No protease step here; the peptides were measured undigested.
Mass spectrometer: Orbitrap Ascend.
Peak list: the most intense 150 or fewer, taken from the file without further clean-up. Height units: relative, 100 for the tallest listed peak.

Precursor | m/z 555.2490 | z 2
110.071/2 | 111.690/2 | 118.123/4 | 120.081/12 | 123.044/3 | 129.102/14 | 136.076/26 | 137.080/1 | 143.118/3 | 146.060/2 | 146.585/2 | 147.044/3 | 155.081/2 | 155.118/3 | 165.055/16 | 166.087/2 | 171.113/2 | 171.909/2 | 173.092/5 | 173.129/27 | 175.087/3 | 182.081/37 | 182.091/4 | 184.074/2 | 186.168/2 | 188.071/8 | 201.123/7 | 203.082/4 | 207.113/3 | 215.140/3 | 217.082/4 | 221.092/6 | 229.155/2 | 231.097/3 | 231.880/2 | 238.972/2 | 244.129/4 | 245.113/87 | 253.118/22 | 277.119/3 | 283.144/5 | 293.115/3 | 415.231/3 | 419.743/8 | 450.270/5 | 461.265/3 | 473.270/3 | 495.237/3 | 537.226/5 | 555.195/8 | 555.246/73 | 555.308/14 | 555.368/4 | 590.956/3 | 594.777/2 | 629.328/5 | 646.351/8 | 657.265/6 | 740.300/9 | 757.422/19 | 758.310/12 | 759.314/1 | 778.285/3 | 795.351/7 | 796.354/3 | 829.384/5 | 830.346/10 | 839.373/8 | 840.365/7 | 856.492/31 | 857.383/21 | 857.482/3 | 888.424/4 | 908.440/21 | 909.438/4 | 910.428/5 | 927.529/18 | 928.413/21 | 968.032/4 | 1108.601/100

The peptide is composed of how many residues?
Its length is 9 residues.

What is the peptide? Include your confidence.
FENHETVAY
Confidence in the match: 0.99
Runners-up: none found

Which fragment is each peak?
y(1) (182.081), y(2) (253.118), b(2) (277.119), b(5) (657.265), b(6) (758.310), b(7) (857.383), b(8) (928.413), b(6)-H2O (740.300), b(7)-H2O (839.373), a(7) (829.384), precursor 2+ (555.246), H immonium (110.071), F immonium (120.081), Y immonium (136.076), Y immonium M+1 (137.080), b(6) M+1 (759.314)

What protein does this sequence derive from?
Vacuolar protein sorting-associated protein 35 (VPS35, Q96QK1), residues 596 to 604.